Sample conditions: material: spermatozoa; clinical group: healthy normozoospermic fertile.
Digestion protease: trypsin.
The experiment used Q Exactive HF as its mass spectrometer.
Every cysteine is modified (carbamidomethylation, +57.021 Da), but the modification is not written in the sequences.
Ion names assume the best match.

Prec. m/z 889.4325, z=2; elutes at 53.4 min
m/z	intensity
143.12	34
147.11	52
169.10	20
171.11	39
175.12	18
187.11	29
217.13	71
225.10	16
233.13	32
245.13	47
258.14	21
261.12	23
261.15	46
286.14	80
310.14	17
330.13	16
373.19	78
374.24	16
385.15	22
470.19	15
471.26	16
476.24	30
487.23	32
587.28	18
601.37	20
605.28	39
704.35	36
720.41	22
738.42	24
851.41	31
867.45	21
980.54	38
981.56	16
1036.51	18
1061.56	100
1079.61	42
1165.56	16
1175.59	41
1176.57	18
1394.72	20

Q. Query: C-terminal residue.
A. K, that is, lysine.

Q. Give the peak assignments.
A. 147.11 = y1, 476.24 = y4, 605.28 = y5, 704.35 = y6, 851.41 = y7, 1061.56 = y9, 1175.59 = y10, 258.14 = y2-H2O, 310.14 = b3-H2O, 330.13 = int. EAE, 373.19 = int. PFQ, 487.23 = int. PFQN

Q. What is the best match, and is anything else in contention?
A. ETPFQNPLFVEAEEK
Confidence: secure

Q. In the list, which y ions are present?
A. y1, y4, y5, y6, y7, y9 and y10.

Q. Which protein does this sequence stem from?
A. Arrestin domain-containing protein 5 (ARRDC5, A6NEK1), residues 163 to 177.

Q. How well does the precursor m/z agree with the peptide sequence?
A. From the calculated m/z, 889.4358, an error of -3.7 ppm follows.

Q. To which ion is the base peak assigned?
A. You are looking at y9 at m/z 1061.56, which corresponds to the last 9 residues (PLFVEAEEK), charge 1+.